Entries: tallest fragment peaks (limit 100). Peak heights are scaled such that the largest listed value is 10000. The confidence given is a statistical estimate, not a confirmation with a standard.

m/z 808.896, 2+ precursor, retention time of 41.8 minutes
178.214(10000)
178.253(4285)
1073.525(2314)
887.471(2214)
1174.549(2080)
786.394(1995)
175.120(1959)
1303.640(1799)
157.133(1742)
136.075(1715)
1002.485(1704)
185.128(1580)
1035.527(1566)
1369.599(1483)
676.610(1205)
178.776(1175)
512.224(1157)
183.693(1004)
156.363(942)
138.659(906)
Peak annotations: {"175.120": "y1", "887.471": "y7", "1002.485": "y8", "1073.525": "y9", "1303.640": "y11", "185.128": "b2", "157.133": "a2", "136.075": "immonium Y"}
Match: ALEETADTYTFLSR (very likely)
PTMs: none
Chemical formula: C71H109N17O26
Theoretical neutral mass: 1615.7730 Da
Cleavages seen: 6 of 13
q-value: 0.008
Order not shown by the fragments: A1-L2, E4-T5, T8-S13

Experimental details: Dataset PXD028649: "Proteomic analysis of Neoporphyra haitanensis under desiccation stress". Species of origin: Pyropia haitanensis. Freeze-dried thalli lysed in SDT buffer, acetone-precipitated, trypsin-digested, desalted; peptides fractionated and analysed by nano-LC (Easy-nLC 1200, PepMap C18) MS/MS on an Orbitrap Fusion Lumos; label-free quantification. Enzyme used for proteolysis: trypsin. The measurements used Orbitrap Fusion Lumos as the mass spectrometer and HCD for fragmentation.